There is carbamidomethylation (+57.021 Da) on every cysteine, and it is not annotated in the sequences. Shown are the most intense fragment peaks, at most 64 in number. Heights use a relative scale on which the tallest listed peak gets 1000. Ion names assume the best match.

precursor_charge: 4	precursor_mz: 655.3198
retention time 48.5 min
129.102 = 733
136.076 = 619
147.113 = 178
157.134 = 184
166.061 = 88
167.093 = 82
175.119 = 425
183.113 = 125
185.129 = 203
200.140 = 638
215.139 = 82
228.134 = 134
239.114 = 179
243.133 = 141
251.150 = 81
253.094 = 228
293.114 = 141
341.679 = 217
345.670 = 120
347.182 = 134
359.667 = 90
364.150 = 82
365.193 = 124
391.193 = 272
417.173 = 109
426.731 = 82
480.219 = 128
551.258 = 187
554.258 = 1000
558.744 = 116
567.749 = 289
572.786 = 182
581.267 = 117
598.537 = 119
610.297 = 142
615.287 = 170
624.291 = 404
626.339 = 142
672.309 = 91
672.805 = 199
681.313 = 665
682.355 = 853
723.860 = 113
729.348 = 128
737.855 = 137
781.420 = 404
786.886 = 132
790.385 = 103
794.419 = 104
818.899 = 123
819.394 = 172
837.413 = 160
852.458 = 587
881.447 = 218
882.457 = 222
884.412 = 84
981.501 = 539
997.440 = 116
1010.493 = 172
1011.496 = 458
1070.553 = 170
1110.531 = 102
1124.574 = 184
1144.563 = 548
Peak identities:
- 175.119: y1 +R
- 391.193: y3 +SE
- 554.258: y4 +Y
- 682.355: y5 +K
- 341.679: y5(2+)
- 781.420: y6 +V
- 852.458: y7 +A
- 426.731: y7(2+)
- 981.501: y8 +E
- 1144.563: y9 +Y
- 572.786: y9(2+)
- 786.886: y13(2+)
- 837.413: y14(2+) +T
- 598.537: y21(4+)
- 228.134: b2 +NL
- 365.193: b3 +H
- 480.219: b4 +D
- 551.258: b5 +A
- 624.291: b12(2+)
- 681.313: b13(2+) +N
- 737.855: b14(2+) +I
- 819.394: b15(2+) +Y
- 347.182: b3-H2O
- 790.385: b8-H2O
- 615.287: b12-H2O(2+)
- 672.309: b13-H2O(2+)
- 672.805: b13-NH3(2+)
- 729.348: b14-NH3(2+)
- 200.140: a2
- 157.134: AL-CO internal
- 185.129: AL internal
- 239.114: HT internal
- 251.150: LH internal
- 253.094: HD internal
- 293.114: YE internal
- 364.150: YEA internal
- 417.173: TSNN internal
- 136.076: Imm-Y
Proposed sequence: NLHDALSGHTSNNIYEAVKYSER - 99%
Calculated monoisotopic mass: 2617.2521 Da
Mass error: -0.8 ppm
Share of listed intensity explained: 70%
Bond coverage: 16 of 22
Species: Homo sapiens
Neutral mass: 2617.250 Da

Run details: Derived from Homo sapiens. Sample conditions: clinical group: histologically normal; time: fetal; material: ovary; extract: basic reversed-phase peptide fractionation; method: basic reversed-phase fractionation, LTQ Orbitrap Elite; fraction: 21. Cleavage enzyme: trypsin. The spectra were recorded with HCD fragmentation.